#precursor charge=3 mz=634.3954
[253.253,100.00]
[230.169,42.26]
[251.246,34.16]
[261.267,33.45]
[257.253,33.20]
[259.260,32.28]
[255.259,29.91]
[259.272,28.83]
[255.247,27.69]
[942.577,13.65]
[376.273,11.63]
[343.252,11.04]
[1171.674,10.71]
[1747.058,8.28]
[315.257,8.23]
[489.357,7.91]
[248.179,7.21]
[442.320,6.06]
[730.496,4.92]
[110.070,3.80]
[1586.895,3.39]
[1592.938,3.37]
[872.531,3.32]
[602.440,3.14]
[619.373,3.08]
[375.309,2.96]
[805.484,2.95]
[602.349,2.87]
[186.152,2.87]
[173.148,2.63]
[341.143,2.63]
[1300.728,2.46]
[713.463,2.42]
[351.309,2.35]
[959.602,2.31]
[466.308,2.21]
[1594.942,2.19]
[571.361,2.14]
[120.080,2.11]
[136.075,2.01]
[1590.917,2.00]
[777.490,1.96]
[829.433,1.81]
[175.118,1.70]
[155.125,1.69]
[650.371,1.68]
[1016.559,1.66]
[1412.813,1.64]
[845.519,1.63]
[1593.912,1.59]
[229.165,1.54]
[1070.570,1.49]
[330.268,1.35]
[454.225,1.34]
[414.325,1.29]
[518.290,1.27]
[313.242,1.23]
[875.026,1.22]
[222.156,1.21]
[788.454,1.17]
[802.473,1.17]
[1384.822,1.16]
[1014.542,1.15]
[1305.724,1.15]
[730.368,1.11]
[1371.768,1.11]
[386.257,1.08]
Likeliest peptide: [+229.1629]-LVC[+57.0215]K[+229.1629]PDQLIK[+229.1629] 0.99
Mods: a TMT 6/10/11-plex tag on the N-terminus, carbamidomethylation on C3, a TMT 6/10/11-plex tag on K4 and a TMT 6/10/11-plex tag on K10
Precursor mass error: -7.6 ppm
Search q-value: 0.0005
From protein: ATP-citrate synthase (MGAL_10B008351, A0A8B6DV70)
Residues: 51-60
Neutral mass: 1900.164 Da
Order taken from the database: none
Labelled peaks: [(230.169, "cleaved tag"), (315.257, "a(1)"), (343.252, "b(1)"), (376.273, "y(1)"), (414.325, "a(2)"), (442.320, "b(2)"), (489.357, "y(2)"), (602.349, "b(3)"), (602.440, "y(3)"), (650.371, "b(7)^2+"), (713.463, "y(4)-17"), (730.496, "y(4)"), (845.519, "y(5)"), (942.577, "y(6)"), (959.602, "b(4)"), (1171.674, "b(6)"), (1384.822, "a(8)"), (1412.813, "b(8)")]

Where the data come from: Species sampled: Mytilus galloprovincialis. The sample: material: oocytes; multiplexed conditions: seawater control, DMSO 1.5 M, ethylene glycol 1.5 M, each cryoprotectant with flash freezing or monitored slow freezing; fraction: 7. Protease: trypsin. Recorded on LTQ Orbitrap Elite.